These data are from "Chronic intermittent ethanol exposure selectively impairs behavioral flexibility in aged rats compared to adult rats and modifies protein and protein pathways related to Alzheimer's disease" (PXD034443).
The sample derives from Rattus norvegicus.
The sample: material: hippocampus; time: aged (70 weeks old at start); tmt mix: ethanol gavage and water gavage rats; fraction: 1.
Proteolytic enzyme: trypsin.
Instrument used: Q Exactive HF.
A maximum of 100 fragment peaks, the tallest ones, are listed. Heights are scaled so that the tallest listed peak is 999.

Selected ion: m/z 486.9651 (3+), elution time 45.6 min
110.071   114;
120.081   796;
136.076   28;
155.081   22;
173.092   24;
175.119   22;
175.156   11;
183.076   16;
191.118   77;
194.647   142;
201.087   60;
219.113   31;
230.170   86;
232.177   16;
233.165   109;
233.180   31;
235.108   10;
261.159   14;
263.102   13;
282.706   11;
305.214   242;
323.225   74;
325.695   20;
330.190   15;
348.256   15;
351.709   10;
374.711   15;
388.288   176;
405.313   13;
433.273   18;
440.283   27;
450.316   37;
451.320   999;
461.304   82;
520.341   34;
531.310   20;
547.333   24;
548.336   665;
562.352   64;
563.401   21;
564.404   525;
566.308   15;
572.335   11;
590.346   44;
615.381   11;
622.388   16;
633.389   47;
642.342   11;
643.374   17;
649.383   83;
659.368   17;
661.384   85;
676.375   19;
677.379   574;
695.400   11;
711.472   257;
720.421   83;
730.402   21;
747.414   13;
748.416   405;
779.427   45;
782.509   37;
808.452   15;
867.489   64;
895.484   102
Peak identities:
451.32: y1 +K[TMTpro]
564.40: y2 +I
282.71: y2++
711.47: y3 +F
782.51: y4 +A
548.34: b2 +DK[TMTpro]
677.38: b3 +E
748.42: b4 +A
374.71: b4++
895.48: b5 +F
531.31: b2-NH3
659.37: b3-H2O
330.19: b3-H2O++
730.40: b4-H2O
520.34: a2
649.38: a3
720.42: a4
867.49: a5
173.09: internal-EA-CO
183.08: internal-EA-H2O
191.12: internal-AF-CO
201.09: internal-EA
219.11: internal-AF
233.17: internal-FI-CO
261.16: internal-FI
562.35: internal-K[TMTpro]E
615.38: internal-K[TMTpro]EA-H2O
633.39: internal-K[TMTpro]EA
120.08: imm F
305.21: whole tag
Interpretation: DK[TMTpro]EAFIK[TMTpro], 0.95
Modifications: a TMTpro tag on K2 and a TMTpro tag on K7
Formula: C55[13C]14H113N11[15N]4O18
Theoretical neutral mass: 1457.8739 Da
Precursor mass error: -0.3 ppm
Intensity explained: 80%
Cleavages seen: 5 of 6
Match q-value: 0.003
Precursor neutral mass: 1457.873 Da